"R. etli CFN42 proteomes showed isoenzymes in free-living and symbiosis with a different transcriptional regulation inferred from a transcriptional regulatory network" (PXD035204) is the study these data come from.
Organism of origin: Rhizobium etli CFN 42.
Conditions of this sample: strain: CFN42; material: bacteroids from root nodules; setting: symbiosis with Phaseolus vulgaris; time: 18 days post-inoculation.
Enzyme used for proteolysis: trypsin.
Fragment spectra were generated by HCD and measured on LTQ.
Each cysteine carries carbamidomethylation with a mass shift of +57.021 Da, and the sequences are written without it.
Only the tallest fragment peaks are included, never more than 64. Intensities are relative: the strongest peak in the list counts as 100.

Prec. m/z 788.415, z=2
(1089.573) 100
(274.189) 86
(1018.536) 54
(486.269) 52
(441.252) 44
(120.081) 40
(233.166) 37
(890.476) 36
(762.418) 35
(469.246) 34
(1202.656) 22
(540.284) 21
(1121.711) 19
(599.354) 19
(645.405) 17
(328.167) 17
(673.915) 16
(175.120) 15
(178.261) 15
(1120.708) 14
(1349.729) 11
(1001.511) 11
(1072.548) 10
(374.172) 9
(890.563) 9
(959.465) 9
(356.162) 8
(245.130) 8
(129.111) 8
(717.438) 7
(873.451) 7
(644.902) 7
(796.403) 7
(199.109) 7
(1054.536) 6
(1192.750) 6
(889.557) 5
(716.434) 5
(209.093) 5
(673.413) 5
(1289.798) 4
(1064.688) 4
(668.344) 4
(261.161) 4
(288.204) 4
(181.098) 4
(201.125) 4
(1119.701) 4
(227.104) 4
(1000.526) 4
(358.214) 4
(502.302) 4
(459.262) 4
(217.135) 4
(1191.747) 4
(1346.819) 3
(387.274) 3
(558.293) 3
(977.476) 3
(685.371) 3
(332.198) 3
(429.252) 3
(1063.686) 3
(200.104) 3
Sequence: EPFIAQQYLPDVR, 99%
Mods: none
Calculated monoisotopic mass: 1574.8093 Da
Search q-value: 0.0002
Protein's organism: Rhizobium etli
Measured neutral mass: 1574.815 Da
Order not fixed by the main ion series: E1-P2, P10-D11
Marked peaks:
- 1089.573: y9
- 274.189: y2
- 1018.536: y8
- 486.269: y4
- 120.081: imm F
- 233.166: int. FI-CO
- 890.476: y7
- 762.418: y6
- 469.246: b4-H2O
- 1202.656: y10
- 540.284: b5-H2O
- 599.354: y5
- 175.120: y1
- 1349.729: y11
- 1001.511: y8-NH3
- 1072.548: b9-H2O
- 374.172: b3
- 959.465: b8-H2O
- 356.162: b3-H2O
- 245.130: int. PF
- 873.451: y7-NH3
- 796.403: b7-H2O
- 199.109: a2
- 209.093: b2-H2O
- 668.344: b6-H2O
- 261.161: int. FI
- 227.104: b2
- 1000.526: y8-H2O
- 358.214: int. PFI
- 217.135: int. PF-CO
- 558.293: b5
- 977.476: b8
- 685.371: int. PFIAQQ
- 332.198: int. FIA
- 429.252: int. PFIA
- 200.104: int. AQ